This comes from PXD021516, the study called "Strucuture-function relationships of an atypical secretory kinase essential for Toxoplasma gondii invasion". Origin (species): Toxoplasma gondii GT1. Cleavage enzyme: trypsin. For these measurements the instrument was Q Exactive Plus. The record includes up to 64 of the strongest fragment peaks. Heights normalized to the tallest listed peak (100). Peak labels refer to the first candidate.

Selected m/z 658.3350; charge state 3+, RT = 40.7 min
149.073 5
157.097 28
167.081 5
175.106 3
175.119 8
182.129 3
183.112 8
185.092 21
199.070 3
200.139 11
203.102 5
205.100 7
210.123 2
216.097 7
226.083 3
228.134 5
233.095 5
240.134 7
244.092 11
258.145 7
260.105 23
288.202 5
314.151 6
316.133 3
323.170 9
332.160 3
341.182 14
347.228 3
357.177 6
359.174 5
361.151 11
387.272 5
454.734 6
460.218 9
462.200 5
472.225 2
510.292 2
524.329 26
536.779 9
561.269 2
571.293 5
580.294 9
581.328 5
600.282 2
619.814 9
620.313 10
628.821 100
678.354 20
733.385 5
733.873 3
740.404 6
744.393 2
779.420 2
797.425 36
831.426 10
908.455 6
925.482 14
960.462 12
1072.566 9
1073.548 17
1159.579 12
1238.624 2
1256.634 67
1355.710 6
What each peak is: 157.097 (b2+), 167.081 (PS-H2O internal), 175.106 (TT-CO internal), 175.119 (y1+), 185.092 (PS internal), 200.139 (QV-CO internal), 203.102 (TT internal), 205.100 (TM-CO internal), 228.134 (QV internal), 233.095 (TM internal), 240.134 (b3-H2O+), 258.145 (b3+), 260.105 (MQ internal), 288.202 (y2+), 314.151 (PSF-H2O internal), 332.160 (PSF internal), 341.182 (b4-H2O+), 359.174 (MQV internal), 361.151 (TMQ internal), 387.272 (y3+), 454.734 (y8-NH3++), 460.218 (TMQV internal), 462.200 (TTMQ internal), 472.225 (b5-H2O+), 524.329 (y4+), 536.779 (y9++), 571.293 (y10-H2O++), 580.294 (y10++), 600.282 (b6-H2O+), 619.814 (y11-H2O++), 620.313 (y11-NH3++), 628.821 (y11++), 678.354 (y12++), 733.385 (y13-H2O++), 733.873 (y13-NH3++), 740.404 (y6+), 779.420 (y7-H2O+), 797.425 (y7+), 908.455 (y8-NH3+), 925.482 (y8+), 1159.579 (y10+), 1238.624 (y11-H2O+), 1256.634 (y11+), 1355.710 (y12+)
Hits:
* GVTTMQVPSFQGTDHVIR - 99%
PTMs: none
Molecular formula: C85H137N25O27S
Calculated mass: 1971.9836 Da
Backbone bonds with an ion: 13 of 17
From protein: Pyruvate kinase (TGGT1_256760, A0A125YPV3)
Location: 473-490
Taxon: Toxoplasma gondii
Neutral mass: 1971.983 Da
Order not shown by the fragments: G1-V2, T4-Q6, T13-D14